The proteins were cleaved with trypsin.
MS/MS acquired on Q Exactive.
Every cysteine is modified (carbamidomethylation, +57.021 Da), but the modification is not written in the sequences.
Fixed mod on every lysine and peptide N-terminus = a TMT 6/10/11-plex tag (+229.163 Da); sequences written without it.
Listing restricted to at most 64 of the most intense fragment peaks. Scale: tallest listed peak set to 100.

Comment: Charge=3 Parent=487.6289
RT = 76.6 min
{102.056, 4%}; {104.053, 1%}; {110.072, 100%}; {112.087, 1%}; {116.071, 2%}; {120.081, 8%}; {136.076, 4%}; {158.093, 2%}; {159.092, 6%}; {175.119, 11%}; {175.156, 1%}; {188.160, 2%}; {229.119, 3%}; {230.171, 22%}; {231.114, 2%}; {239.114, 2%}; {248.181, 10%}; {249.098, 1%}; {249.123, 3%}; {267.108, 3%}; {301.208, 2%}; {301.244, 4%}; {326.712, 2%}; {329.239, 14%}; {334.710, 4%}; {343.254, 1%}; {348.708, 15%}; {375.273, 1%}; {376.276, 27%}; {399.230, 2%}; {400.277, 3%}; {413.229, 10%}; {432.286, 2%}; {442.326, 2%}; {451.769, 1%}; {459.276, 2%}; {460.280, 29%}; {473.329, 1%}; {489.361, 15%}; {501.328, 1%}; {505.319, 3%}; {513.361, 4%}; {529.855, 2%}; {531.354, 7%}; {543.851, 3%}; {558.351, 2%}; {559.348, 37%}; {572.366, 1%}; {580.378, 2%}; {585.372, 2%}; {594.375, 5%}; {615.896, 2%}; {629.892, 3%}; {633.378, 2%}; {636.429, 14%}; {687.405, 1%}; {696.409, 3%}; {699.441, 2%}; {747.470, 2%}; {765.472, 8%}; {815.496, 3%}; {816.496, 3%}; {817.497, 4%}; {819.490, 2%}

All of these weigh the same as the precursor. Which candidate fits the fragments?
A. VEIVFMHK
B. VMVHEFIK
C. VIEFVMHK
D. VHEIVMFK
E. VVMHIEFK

Candidate B. Matched ions (b and y): 3 for A, 11 for B, 4 for C, 2 for D and 7 for E.

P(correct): 99%
Interpreted peaks:
* 102.056 = E immonium
* 104.053 = M immonium
* 110.072 = H immonium
* 120.081 = F immonium
* 230.171 = intact tag
* 239.114 = int HE-CO
* 249.098 = int HE-H2O
* 267.108 = int HE
* 301.244 = a1
* 329.239 = b1
* 348.708 = b4²⁺
* 376.276 = y1
* 413.229 = b5²⁺
* 432.286 = a2
* 451.769 = y5²⁺
* 460.280 = b2
* 489.361 = y2
* 531.354 = a3
* 559.348 = b3
* 636.429 = y3
* 696.409 = b4
* 765.472 = y4